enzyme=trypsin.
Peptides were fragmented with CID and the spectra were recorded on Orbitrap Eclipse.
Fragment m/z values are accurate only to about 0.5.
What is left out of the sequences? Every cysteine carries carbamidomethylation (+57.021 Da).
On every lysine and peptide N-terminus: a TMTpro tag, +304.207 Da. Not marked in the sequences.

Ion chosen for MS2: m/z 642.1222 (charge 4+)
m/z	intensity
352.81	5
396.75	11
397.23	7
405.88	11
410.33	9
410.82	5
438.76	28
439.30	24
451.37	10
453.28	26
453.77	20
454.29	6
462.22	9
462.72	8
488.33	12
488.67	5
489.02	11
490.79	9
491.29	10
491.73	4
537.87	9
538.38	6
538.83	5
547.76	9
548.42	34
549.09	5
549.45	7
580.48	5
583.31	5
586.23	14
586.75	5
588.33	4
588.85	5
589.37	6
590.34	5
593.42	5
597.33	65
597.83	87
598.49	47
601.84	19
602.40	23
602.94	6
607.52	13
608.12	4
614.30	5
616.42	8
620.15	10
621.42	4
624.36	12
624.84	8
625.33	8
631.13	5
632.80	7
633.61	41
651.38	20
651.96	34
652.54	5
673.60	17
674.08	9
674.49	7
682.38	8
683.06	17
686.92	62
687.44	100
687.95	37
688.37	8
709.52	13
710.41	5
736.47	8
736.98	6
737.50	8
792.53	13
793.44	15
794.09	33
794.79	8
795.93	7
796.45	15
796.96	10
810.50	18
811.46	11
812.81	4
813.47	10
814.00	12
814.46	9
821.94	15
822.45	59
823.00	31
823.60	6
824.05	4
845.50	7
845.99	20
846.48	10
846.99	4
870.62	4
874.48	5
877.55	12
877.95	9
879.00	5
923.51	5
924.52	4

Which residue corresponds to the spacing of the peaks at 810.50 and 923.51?
The peaks are 113.01 apart, matching leucine or isoleucine (L/I) with residue mass 113.08.

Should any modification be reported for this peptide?
No modifications to list.

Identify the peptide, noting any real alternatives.
EAGFTIGNVAVQVVGDRPK
Match confidence: 99%
Also possible: none found

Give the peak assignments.
b(9) 2+ = 597.33, y(10) 2+ = 686.92, y(13) 2+ = 822.45, y(2) = 548.42, y(9) 2+ = 651.38, b(5) = 810.50, y(12) 2+ = 793.44, b(4) = 709.52, b(5) isotope = 811.46, y(1) = 451.37, b(6) = 923.51, b(4) isotope = 710.41